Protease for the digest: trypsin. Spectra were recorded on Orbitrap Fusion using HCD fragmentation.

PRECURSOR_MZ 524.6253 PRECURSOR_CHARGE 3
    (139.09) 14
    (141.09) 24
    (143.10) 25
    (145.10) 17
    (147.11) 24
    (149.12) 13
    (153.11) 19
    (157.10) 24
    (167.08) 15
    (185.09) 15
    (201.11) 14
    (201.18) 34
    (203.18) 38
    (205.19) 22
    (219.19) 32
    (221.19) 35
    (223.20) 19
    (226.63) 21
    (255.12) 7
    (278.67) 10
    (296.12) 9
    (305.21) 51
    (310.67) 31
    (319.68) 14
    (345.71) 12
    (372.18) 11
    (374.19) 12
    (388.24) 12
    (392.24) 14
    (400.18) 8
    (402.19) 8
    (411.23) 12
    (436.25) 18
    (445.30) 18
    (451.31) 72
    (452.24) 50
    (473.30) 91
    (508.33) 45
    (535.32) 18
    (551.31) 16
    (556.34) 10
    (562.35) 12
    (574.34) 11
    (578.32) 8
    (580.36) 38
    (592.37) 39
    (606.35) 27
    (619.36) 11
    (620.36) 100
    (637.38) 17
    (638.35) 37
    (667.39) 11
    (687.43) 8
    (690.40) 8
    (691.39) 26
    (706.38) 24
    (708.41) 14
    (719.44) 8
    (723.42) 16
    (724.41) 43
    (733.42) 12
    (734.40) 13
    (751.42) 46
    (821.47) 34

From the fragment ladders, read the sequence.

Precursor at m/z 524.6253 and 3+, hence neutral mass 1570.854 Da.

With water plus a proton (19.018) as the starting point, the y ladder from the C-terminus reads:
y1 451.31: +432.29 = K(+304.21)
y2 508.33: +57.02 = G
y3 637.38: +129.05 = E
y4 724.41: +87.03 = S
y5 821.47: +97.06 = P
Spacing between the final y ion and MH+: 750.39 = an unread stretch

b ions: N-terminus first, starting mass one proton (1.007):
b2 473.30: +472.29 = a gap that fits A + P, after taking off the terminal +304.21 (order open)
b3 620.36: +147.06 = F
b4 751.42: +131.06 = M

The steps fix [472.29 Da]FMPSEGK(+304.21), where a mass stands for residues that they leave open.

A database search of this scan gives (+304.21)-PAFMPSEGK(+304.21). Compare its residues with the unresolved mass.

472.29 = (+304.21)-PA (calculated 472.295)
The peptide's calculated mass is 1570.864 Da.

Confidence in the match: near certain
Interpreted peaks:
y1 451.31
y2 508.33
y3 637.38
y4 724.41
y5 821.47
y5++ 411.23
b2 473.30
b3 620.36
b4 751.42
y3-H2O 619.36
a2 445.30
a3 592.37